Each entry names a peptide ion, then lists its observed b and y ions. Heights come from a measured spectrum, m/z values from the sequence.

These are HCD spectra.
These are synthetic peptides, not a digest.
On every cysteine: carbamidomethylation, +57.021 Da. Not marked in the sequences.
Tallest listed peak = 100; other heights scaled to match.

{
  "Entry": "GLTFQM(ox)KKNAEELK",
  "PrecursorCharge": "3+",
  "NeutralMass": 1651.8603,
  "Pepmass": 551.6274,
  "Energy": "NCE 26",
  "ions": [[147.113, 7, "y1"], [171.113, 17, "b2"], [260.197, 20, "y2"], [272.160, 8, "b3"], [352.185, 1, "y6++"], [389.239, 1, "y3"], [416.232, 2, "y7++"], [480.280, 1, "y8++"], [518.282, 1, "y4"], [532.781, 1, "b9++"], [547.287, 1, "b5"], [553.797, 5, "y9++"], [568.300, 1, "b10++"], [589.319, 2, "y5"], [617.827, 11, "y10++"], [632.821, 1, "b11++"], [691.361, 36, "y11++"], [697.343, 14, "b12++"], [703.362, 6, "y6"], [741.885, 100, "y12++"], [753.885, 4, "b13++"], [831.457, 1, "y7"], [959.552, 1, "y8"]]
}

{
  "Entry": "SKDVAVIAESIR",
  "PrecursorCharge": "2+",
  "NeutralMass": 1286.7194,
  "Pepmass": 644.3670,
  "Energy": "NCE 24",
  "ions": [[175.119, 10, "y1"], [216.134, 78, "b2"], [288.203, 4, "y2"], [331.161, 50, "b3"], [357.213, 5, "b7++"], [375.235, 16, "y3"], [430.230, 60, "b4"], [501.267, 43, "b5"], [504.278, 21, "y4"], [575.315, 63, "y5"], [600.335, 56, "b6"], [600.851, 14, "y11++"], [688.399, 97, "y6"], [713.419, 27, "b7"], [784.456, 9, "b8"], [787.467, 72, "y7"], [858.504, 100, "y8"], [913.499, 5, "b9"], [957.573, 32, "y9"], [1000.531, 2, "b10"], [1072.600, 88, "y10"], [1113.615, 1, "b11"]]
}

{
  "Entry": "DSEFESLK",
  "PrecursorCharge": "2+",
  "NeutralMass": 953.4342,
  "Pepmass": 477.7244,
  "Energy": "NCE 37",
  "ions": [[147.113, 100, "y1"], [203.066, 29, "b2"], [260.197, 33, "y2"], [332.109, 3, "b3"], [347.229, 78, "y3"], [476.271, 38, "y4"], [623.340, 92, "y5"], [752.383, 34, "y6"], [839.415, 18, "y7"]]
}

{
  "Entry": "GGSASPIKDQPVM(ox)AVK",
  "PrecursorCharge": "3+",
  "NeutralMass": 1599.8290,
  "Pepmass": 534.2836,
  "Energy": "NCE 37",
  "ions": [[115.050, 17, "b2"], [147.113, 100, "y1"], [202.082, 50, "b3"], [246.181, 24, "y2"], [317.218, 27, "y3"], [330.691, 17, "y6++"], [464.254, 15, "y4"], [516.281, 45, "y9++"], [563.322, 13, "y5"], [572.823, 19, "y10++"], [621.350, 34, "y11++"], [660.375, 44, "y6"], [664.866, 38, "y12++"], [788.433, 16, "y7"], [903.460, 35, "y8"], [1031.555, 25, "y9"]]
}

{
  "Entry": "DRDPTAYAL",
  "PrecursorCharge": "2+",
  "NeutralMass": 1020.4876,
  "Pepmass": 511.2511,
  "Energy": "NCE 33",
  "ions": [[132.102, 45, "y1"], [203.139, 35, "y2"], [272.135, 4, "b2"], [293.135, 1, "b5++"], [328.654, 2, "b6++"], [366.202, 1, "y3"], [387.162, 16, "b3"], [410.185, 3, "b7++"], [445.704, 1, "b8++"], [484.215, 1, "b4"], [585.263, 9, "b5"], [656.300, 100, "b6"], [819.363, 64, "b7"], [890.400, 22, "b8"]]
}

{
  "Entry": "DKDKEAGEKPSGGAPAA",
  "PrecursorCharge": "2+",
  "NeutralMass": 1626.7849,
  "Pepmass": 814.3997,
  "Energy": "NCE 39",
  "ions": [[161.092, 6, "y2"], [244.129, 23, "b2"], [258.145, 100, "y3"], [329.182, 7, "y4"], [359.156, 19, "b3"], [386.203, 3, "y5"], [487.251, 8, "b4"], [616.294, 8, "b5"], [627.310, 18, "y8"], [685.831, 4, "b14++"], [687.331, 9, "b6"], [734.357, 2, "b15++"], [744.352, 5, "b7"], [873.395, 7, "b8"], [941.469, 6, "y11"], [1001.490, 7, "b9"], [1012.506, 10, "y12"], [1098.543, 3, "b10"], [1141.548, 4, "y13"], [1370.655, 5, "b14"]]
}

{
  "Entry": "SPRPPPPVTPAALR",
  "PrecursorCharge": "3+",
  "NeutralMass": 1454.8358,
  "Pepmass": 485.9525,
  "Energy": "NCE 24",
  "ions": [[175.119, 3, "y1"], [185.092, 1, "b2"], [219.627, 6, "b4++"], [264.169, 68, "y5++"], [268.153, 36, "b5++"], [288.203, 1, "y2"], [314.692, 29, "y6++"], [316.679, 81, "b6++"], [341.193, 5, "b3"], [359.240, 4, "y3"], [365.206, 59, "b7++"], [412.753, 3, "y8++"], [414.740, 36, "b8++"], [430.277, 7, "y4"], [438.246, 8, "b4"], [461.279, 2, "y9++"], [465.264, 49, "b9++"], [513.790, 1, "b10++"], [527.330, 100, "y5"], [535.299, 3, "b5"], [628.378, 43, "y6"], [632.352, 3, "b6"], [727.446, 9, "y7"], [824.499, 16, "y8"], [828.473, 17, "b8"], [921.552, 1, "y9"], [929.520, 11, "b9"]]
}

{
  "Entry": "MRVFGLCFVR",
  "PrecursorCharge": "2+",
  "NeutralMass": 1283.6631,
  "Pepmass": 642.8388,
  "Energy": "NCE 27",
  "ions": [[175.119, 100, "y1"], [274.187, 10, "y2"], [288.149, 24, "b2"], [581.286, 13, "y4"], [704.391, 12, "b6"], [751.392, 27, "y6"], [864.422, 15, "b7"], [898.460, 42, "y7"], [997.529, 66, "y8"], [1011.490, 13, "b8"], [1110.559, 38, "b9"]]
}